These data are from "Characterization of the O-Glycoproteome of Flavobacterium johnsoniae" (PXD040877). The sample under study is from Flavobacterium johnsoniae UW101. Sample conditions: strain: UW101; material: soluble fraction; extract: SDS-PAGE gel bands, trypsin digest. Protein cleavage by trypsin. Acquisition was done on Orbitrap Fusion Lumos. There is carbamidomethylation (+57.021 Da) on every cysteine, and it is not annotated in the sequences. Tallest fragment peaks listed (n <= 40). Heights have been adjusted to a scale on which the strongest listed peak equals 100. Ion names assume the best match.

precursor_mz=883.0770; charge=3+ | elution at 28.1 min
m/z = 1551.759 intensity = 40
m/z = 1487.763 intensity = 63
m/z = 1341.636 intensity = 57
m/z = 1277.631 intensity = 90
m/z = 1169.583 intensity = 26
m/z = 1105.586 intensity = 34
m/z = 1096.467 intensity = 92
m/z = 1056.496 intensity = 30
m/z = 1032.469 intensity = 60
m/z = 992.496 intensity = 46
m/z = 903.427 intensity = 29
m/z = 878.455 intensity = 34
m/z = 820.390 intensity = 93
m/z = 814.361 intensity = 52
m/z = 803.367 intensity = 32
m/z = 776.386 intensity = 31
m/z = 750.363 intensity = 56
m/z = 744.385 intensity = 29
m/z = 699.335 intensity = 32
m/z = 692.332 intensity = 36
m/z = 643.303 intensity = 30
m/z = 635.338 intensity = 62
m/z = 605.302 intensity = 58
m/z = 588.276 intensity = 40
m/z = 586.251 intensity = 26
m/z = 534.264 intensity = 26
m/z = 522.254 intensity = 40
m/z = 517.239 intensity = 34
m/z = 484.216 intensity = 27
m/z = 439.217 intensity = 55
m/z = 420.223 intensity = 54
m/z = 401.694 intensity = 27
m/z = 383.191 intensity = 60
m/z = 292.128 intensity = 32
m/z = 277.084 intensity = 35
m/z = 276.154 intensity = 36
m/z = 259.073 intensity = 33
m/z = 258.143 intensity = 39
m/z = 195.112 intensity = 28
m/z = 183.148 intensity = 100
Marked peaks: y(2) +EK 276.154, y(3) +Y 439.217, y(4) +M(+15.99) 586.251, y(5) +L 699.335, y(6) +D 814.361, y(8) +NK 1056.496, y(9) +L 1169.583, y(11) +GD 1341.636, y(13) +PI 1551.759, y(13)++ 776.386, b(3) +KYQ 420.223, b(4) +N 534.264, b(5) +A 605.302, b(6) +S 692.332, b(7) +Q 820.390, b(8)++ +M(+15.99) 484.216, b(9) +E 1096.467, y(2)-H2O 258.143, y(4)-CH4SO 522.254, y(5)-CH4SO 635.338, y(6)-CH4SO 750.363, y(7)-CH4SO 878.455, y(8)-CH4SO 992.496, y(9)-CH4SO 1105.586, y(11)-CH4SO 1277.631, y(13)-CH4SO 1487.763, y(13)-CH4SO++ 744.385, b(4)-NH3 517.239, b(5)-NH3 588.276, b(7)-NH3 803.367, b(7)-H2O++ 401.694, b(8)-CH4SO 903.427, b(9)-CH4SO 1032.469, int. M(+15.99)E-H2O 259.073, int. M(+15.99)E 277.084, int. YQ 292.128, int. PIGD 383.191
Peptide: KYQNASQM(+15.99)EPIGDLNKDLM(+15.99)YEK
Confidence: 99%
Alternatives: nothing close
Modifications: oxidation on M8 and oxidation on M19 | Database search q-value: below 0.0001 | Protein match: Esterase (Fjoh_0827, A5FLR2) | Taxon: Flavobacterium johnsoniae